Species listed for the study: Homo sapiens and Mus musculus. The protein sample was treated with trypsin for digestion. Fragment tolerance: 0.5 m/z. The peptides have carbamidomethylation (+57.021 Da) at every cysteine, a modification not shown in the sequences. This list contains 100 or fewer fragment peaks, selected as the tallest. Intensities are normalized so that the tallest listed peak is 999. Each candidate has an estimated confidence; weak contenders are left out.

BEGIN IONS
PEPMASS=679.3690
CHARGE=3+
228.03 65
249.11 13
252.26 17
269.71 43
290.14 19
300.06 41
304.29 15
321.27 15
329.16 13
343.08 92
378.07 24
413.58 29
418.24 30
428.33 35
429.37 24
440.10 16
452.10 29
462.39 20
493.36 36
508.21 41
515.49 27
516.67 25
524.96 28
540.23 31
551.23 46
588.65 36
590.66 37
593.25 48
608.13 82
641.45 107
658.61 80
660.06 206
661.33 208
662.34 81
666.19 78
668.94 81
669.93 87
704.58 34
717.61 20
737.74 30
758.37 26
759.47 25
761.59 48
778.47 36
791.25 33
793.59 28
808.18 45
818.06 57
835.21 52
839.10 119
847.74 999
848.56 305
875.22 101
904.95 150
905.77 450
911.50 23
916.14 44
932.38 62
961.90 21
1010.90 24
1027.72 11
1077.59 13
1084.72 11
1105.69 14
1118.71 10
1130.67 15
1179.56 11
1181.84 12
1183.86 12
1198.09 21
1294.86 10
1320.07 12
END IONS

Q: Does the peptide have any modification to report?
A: Yes. On the peptide: carbamylation on the N-terminus.

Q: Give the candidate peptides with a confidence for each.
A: [Carbamyl]-ALDPPQLQVISNAMNLLR
Est. probability: 85%

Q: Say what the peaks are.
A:
515.49: y4+
1130.67: y10+
847.74: y15++
904.95: y16++
228.03: b2+
343.08: b3+
778.47: b7+
1118.71: b10+
660.06: b12++
875.22: b16++

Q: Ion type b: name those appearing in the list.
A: b2, b3, b7, b10, b12 and b16.